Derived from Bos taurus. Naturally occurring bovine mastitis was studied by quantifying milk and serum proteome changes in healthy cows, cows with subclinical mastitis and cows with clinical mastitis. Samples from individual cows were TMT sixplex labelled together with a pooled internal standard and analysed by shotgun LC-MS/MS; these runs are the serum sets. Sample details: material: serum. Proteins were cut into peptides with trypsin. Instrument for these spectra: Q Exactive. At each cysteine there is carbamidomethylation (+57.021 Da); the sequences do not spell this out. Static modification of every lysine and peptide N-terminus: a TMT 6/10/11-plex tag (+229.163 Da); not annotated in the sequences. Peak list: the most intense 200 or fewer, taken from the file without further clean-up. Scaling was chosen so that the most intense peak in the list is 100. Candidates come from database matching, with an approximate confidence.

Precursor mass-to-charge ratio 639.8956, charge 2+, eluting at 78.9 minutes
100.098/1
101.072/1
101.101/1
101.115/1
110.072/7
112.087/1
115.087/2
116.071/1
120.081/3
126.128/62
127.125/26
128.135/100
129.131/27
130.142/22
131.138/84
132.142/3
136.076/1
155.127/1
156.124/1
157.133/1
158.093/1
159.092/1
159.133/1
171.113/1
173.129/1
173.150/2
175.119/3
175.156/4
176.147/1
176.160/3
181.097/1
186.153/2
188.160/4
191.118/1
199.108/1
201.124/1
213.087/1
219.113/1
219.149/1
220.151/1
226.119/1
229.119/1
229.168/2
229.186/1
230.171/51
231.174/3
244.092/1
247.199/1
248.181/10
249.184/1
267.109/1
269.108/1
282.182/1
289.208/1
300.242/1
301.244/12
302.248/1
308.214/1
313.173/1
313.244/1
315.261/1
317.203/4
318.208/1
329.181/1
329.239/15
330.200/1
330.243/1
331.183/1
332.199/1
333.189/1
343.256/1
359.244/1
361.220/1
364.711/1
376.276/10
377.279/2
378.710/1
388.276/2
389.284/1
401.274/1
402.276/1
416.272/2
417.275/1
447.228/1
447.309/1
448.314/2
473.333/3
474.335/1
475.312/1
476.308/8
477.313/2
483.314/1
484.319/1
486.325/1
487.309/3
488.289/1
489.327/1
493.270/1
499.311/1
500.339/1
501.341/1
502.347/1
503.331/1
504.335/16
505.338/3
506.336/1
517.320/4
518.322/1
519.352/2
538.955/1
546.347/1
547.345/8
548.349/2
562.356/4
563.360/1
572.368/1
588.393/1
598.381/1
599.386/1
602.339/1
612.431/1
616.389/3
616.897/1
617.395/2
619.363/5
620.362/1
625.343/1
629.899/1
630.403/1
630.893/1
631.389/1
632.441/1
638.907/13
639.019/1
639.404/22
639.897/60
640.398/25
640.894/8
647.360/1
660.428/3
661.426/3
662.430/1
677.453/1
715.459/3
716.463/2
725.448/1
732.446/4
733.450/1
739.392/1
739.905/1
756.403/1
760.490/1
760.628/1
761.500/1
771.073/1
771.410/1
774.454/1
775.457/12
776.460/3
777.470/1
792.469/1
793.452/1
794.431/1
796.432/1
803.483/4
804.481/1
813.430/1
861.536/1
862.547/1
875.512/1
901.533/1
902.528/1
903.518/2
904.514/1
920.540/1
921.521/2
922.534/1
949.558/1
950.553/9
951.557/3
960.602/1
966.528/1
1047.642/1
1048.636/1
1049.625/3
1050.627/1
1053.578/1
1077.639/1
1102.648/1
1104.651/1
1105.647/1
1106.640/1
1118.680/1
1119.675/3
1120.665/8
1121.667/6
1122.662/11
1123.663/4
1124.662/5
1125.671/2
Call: VFALDQK
Estimated confidence: almost certain
Could also be: none in contention
Modified residues: only the fixed ones; Error: +1.4 ppm; Explained intensity: 74%; Backbone bonds with an ion: 6 of 6
Peak identities: 101.072 Q immonium; 120.081 F immonium; 126.128 reporter; 127.125 reporter; 128.135 reporter; 129.131 reporter; 130.142 reporter; 131.138 reporter; 132.142 reporter M+1; 230.171 cleaved tag; 231.174 cleaved tag M+1; 301.244 a1; 302.248 a1 M+1; 329.239 b1; 330.243 b1 M+1; 332.199 int. FAL; 376.276 y1; 377.279 y1 M+1; 447.228 int. FALD; 448.314 a2; 476.308 b2; 477.313 b2 M+1; 486.325 y2-H2O; 487.309 y2-NH3; 504.335 y2; 505.338 y2 M+1; 519.352 a3; 547.345 b3; 548.349 b3 M+1; 602.339 y3-NH3; 619.363 y3; 620.362 y3 M+1; 630.893 prec-H2O^2+; 631.389 prec-NH3^2+; 639.897 prec^2+; 640.398 prec^2+ M+1; 640.894 prec^2+ M+2; 660.428 b4; 661.426 b4 M+1; 662.430 b4 M+2; 732.446 y4; 733.450 y4 M+1; 775.457 b5; 776.460 b5 M+1; 777.470 b5 M+2; 803.483 y5; 804.481 y5 M+1; 903.518 b6; 904.514 b6 M+1; 950.553 y6; 951.557 y6 M+1